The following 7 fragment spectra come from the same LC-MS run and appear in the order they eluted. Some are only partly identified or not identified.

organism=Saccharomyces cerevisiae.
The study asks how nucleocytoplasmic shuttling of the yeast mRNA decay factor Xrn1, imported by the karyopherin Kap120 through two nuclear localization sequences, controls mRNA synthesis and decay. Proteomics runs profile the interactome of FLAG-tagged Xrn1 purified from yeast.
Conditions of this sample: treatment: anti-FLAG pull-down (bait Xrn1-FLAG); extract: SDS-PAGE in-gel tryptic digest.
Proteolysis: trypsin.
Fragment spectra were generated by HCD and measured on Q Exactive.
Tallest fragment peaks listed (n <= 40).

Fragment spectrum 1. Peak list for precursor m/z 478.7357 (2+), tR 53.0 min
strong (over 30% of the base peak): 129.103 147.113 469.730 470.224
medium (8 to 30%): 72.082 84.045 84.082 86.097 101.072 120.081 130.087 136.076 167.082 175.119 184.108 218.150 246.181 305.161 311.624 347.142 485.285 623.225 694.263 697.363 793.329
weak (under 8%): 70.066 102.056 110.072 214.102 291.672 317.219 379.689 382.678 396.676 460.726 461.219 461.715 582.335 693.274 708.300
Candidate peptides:
- QMDHQAVK: confident
Interpreted peaks: 470.22 [parent-NH3++] | 469.73 [parent-H2O++] | 147.11 [y1] | 129.10 [y1-H2O] | 72.08 [imm V] | 130.09 [y1-NH3] | 694.26 [b6-NH3] | 84.08 [imm K-NH3] | 347.14 [a3] | 623.23 [b5-NH3] | 697.36 [y6] | 84.05 [imm Q-NH3] | 311.62 [b5-H2O++] | 246.18 [y2] | 793.33 [b7-NH3] | 101.07 [a1] | 291.67 [y5++] | 317.22 [y3] | 582.34 [y5] | 110.07 [imm H] | 396.68 [b7-H2O++] | 693.27 [b6-H2O]

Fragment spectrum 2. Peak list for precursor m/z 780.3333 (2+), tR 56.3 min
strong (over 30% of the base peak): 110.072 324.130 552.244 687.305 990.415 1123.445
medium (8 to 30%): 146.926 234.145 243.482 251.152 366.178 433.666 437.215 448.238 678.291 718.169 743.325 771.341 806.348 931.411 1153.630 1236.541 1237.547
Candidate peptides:
- GEHIDW[+15.9949]QDDDVSK: probable
Interpreted peaks: 324.13 [b3] | 990.42 [y8-H2O] | 552.24 [b5] | 1123.45 [y9] | 687.31 [y11++] | 110.07 [imm H] | 437.22 [b4] | 234.15 [y2] | 771.34 [parent-H2O++] | 678.29 [y6] | 1237.55 [y10 M+1] | 1236.54 [y10] | 366.18 [HID internal] | 806.35 [y7] | 448.24 [y4] | 251.15 [HI internal]

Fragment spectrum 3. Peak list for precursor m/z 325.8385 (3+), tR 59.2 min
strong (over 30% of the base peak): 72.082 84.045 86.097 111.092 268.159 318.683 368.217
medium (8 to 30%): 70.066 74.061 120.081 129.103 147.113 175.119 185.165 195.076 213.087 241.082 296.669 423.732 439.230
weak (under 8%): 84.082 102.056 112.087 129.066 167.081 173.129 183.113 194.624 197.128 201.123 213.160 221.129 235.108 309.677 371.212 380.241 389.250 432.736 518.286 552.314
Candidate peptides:
- EE[-18.0106]VTFGRR: likely
- E[-18.0106]EVTFGRR: unlikely
Positional isomers that this scan does not fully resolve.
Interpreted peaks (first sequence): 318.68 [y5++] | 72.08 [imm V] | 368.22 [y6++] | 84.05 [imm E-H2O] | 268.16 [y4++] | 120.08 [imm F] | 423.73 [y7++] | 175.12 [y1] | 241.08 [b2] | 213.09 [a2] | 74.06 [imm T] | 183.11 [VT-H2O internal] | 371.21 [y3-NH3] | 518.29 [y4-NH3] | 194.62 [y3++] | 173.13 [VT-CO internal] | 112.09 [imm R-NH3] | 102.06 [a1] | 201.12 [VT internal] | 309.68 [y5-H2O++]

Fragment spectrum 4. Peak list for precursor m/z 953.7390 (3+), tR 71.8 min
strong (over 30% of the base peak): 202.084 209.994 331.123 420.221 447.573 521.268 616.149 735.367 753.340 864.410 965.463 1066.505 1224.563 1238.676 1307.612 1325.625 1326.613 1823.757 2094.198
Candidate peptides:
- SNESLDDNEEEDGVTGTTTEDVTGTSR at M+1: probable
Interpreted peaks: 1066.51 [y10] | 1325.63 [y13] | 1224.56 [y12] | 965.46 [y9] | 521.27 [y5] | 420.22 [y4] | 864.41 [y8] | 1307.61 [y13-H2O] | 202.08 [b2] | 735.37 [y7] | 331.12 [b3]

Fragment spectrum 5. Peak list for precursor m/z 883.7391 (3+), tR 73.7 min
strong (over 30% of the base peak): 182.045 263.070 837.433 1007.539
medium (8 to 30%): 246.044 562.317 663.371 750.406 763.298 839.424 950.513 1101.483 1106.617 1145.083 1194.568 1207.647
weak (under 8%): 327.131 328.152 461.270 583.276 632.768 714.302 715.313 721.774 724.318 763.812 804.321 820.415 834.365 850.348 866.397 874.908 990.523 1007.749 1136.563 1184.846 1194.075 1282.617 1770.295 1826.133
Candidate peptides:
- DM[+15.9949]PT[+79.9663]ESNKSINETVGLSSTTNTVK: unlikely
- DM[+15.9949]PTES[+79.9663]NKSINETVGLSSTTNTVK: unlikely
- DM[+15.9949]PTESNKS[+79.9663]INETVGLSSTTNTVK: unlikely
Positional isomers that this scan does not fully resolve.
Interpreted peaks (first sequence): 1007.54 [y10] | 837.43 [y8] | 263.07 [b2] | 1106.62 [y11] | 750.41 [y7] | 950.51 [y9] | 1207.65 [y12] | 1194.57 [y22++ M+1] | 1101.48 [b10-H3PO4] | 1145.08 [y22-H3PO4++] | 763.30 [b13-H2O++] | 663.37 [y6] | 562.32 [y5] | 990.52 [y19++] | 461.27 [y4] | 820.42 [y8-NH3] | 1194.08 [y22++] | 850.35 [b15++] | 721.77 [b12++]

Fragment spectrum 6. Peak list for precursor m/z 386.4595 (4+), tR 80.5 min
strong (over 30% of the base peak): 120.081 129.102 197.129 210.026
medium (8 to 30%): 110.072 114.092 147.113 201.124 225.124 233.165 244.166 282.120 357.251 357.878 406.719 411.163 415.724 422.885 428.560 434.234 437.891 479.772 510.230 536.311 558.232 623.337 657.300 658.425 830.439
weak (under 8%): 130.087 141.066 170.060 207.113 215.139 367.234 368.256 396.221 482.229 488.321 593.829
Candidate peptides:
- ELNDLKEVNMIPK: likely
Interpreted peaks: 129.10 [y1-H2O] | 479.77 [y8++] | 357.88 [y9+++] | 536.31 [y9++] | 406.72 [y7-H2O++] | 244.17 [y2] | 415.72 [y7++] | 147.11 [y1] | 830.44 [y7] | 434.23 [y11+++] | 357.25 [y3] | 225.12 [b2-H2O] | 396.22 [y10+++] | 593.83 [y10++] | 215.14 [a2] | 130.09 [y1-NH3]

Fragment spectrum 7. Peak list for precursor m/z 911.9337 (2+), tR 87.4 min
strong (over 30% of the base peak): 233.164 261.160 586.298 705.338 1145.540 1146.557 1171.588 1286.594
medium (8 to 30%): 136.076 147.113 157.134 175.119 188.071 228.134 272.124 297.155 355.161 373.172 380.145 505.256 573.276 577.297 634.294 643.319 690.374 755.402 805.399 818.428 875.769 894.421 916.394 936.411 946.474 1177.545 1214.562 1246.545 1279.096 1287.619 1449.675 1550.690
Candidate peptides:
- DGVTYDPQQLAEGC[+57.0215]IR at M+1: confident
Interpreted peaks: 1171.59 [y10] | 705.34 [y6] | 586.30 [y10++] | 380.15 [TYD internal] | 634.29 [y5] | 373.17 [b4] | 175.12 [y1] | 946.47 [y8] | 1449.68 [y12] | 355.16 [b4-H2O] | 272.12 [b3] | 818.43 [y7] | 577.30 [y10-H2O++] | 136.08 [imm Y] | 505.26 [y4]